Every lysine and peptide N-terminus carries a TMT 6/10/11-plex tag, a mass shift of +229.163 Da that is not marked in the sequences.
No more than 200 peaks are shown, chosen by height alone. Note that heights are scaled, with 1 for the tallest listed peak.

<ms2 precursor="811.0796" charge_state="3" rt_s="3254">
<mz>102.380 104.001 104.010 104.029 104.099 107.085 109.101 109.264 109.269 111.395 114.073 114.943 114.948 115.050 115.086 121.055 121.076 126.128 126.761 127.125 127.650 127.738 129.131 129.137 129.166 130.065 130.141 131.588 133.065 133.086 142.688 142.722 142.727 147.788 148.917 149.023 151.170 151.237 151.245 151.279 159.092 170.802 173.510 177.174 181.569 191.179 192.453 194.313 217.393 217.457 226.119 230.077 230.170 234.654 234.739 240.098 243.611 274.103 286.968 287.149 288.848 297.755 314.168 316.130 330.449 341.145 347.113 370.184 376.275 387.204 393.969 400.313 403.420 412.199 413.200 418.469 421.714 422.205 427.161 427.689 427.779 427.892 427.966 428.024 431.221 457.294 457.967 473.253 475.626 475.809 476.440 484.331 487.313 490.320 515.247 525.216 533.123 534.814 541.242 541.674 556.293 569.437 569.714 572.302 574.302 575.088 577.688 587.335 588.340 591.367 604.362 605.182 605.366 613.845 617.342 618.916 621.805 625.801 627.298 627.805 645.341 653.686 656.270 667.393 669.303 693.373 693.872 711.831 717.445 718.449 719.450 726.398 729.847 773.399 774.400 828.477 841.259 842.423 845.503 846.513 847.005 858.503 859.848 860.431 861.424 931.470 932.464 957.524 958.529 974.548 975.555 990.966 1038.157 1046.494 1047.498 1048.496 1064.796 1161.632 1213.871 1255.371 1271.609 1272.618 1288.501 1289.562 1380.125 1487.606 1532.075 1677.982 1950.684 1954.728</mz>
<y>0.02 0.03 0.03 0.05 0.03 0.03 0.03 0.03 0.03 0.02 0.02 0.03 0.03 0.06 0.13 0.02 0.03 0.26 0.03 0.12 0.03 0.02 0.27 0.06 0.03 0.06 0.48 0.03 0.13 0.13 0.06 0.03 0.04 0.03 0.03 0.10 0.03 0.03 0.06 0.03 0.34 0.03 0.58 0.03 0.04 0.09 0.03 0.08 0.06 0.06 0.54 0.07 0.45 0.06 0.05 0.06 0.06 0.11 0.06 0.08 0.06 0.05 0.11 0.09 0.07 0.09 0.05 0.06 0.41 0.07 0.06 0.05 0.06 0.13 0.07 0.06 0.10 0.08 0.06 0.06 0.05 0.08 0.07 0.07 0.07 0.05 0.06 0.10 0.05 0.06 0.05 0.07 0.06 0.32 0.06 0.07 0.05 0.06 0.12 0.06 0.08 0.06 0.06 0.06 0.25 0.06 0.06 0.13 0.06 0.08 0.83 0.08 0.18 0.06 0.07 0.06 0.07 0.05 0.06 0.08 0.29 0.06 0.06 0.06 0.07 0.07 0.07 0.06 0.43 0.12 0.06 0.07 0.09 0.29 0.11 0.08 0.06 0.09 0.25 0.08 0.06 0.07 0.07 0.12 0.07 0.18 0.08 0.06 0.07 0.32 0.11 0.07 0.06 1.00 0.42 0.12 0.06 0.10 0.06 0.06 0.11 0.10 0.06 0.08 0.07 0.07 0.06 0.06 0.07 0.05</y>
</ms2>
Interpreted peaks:
ion	m/z
y1	376.28
y2	490.32
y3	604.36
y4	717.45
y5	845.50
y6	974.55
y9++	693.37
b3	473.25
b4	574.30
b5	645.34
b6	773.40
b7	860.43
b8	931.47
b9	1046.49
b11	1271.61
y3-NH3	587.34
y5-NH3	828.48
y6-NH3	957.52
y7-NH3++	572.30
b4-H2O	556.29
b7-H2O	842.42
a5	617.34
int. PQ	226.12
int. SAD	274.10
int. WE	316.13
int. DPQ	341.15
int. PQW	412.20
int. PQWE	541.24
int. PQWEQ	669.30
imm. W	159.09
cleaved tag	230.17
reporter ion	126.13
reporter ion	127.13
reporter ion	129.13
reporter ion	129.14
reporter ion	130.14
int. PQW M+1	413.20
y3-NH3 M+1	588.34
y3 M+1	605.37
y9++ M+1	693.87
y4 M+1	718.45
y4 M+2	719.45
b6 M+1	774.40
y5 M+1	846.51
y6-NH3 M+1	958.53
y6 M+1	975.56
b9 M+1	1047.50
b9 M+2	1048.50
b11 M+1	1272.62
Best candidate: GGETAQSADPQWEQLNNK
Certainty: 99%
Not ruled out: none
Formula: C98[13C]8H165N27[15N]2O36; Calculated mass: 2430.2181 Da; Mass error: -0.5 ppm; Cleavages seen: 14 of 17; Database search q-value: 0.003; Protein: Heparin cofactor 2 (SERPIND1, P05546); Position in protein: 31-48; Protein's organism: Homo sapiens

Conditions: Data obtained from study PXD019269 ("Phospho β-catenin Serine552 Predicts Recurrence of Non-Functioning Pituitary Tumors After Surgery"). The sample under study is from Homo sapiens. Conditions of this sample: material: pituitary tumour tissue; clinical group: non-functioning pituitary tumour; extract: TiO2 phosphopeptide enrichment; tmt channels: non-invasive/non-recurrent (126), invasive (127, 129), recurrent (130); fraction: bRPLC fraction 11. Cleavage enzyme: trypsin. Fragmentation: HCD; instrument: LTQ Orbitrap.